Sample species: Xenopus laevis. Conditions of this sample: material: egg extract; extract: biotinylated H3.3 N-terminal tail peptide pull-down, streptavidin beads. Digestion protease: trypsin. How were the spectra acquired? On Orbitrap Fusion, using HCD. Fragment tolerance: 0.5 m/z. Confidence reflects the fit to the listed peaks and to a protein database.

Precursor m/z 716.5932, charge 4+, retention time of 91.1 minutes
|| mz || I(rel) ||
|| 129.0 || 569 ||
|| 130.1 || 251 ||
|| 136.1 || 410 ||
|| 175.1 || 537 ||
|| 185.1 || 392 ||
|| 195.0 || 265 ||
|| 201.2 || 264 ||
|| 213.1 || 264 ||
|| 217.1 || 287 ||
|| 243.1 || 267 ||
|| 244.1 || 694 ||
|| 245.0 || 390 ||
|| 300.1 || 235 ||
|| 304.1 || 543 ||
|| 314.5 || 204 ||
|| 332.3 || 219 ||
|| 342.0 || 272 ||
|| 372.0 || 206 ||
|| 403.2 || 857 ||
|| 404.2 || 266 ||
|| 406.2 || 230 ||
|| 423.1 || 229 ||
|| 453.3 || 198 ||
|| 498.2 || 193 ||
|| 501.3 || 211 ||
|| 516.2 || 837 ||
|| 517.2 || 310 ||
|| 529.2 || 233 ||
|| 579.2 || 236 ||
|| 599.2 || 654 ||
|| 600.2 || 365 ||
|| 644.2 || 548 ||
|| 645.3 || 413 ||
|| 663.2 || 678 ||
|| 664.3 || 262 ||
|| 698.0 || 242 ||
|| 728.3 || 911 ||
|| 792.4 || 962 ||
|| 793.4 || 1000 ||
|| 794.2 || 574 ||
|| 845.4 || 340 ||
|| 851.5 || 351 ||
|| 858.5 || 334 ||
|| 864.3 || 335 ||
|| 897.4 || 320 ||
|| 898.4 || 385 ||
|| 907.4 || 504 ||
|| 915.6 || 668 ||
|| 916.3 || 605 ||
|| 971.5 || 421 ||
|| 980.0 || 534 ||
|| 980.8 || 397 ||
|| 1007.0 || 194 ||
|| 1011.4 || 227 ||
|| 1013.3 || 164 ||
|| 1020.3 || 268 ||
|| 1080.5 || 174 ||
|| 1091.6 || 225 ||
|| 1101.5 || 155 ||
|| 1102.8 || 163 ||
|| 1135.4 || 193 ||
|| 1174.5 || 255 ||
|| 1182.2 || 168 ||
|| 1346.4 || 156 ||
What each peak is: y1 +R (175.1); y2 +E (304.1); y3 +V (403.2); y4 +L (516.2); y5 +M(ox) (663.2); y5++ (332.3); y6 +E (792.4); y7++ +L (453.3); b5 (644.2); b7++ +LS (423.1); b15++ (915.6); b16++ +E (980.0); b19++ +LEM(ox) (1174.5); b22+++ +LVE (897.4); b4-NH3 or y4-H2O (498.2); y3 iso1 (404.2); y4 iso1 (517.2); y5 iso1 (664.3)
Best candidate: KEEQELSEEDKQLQDELEM(ox)LVER (99%)
Modifications: oxidation on M19 | Chemical formula: C118H195N31O49S | Explained intensity: 35% | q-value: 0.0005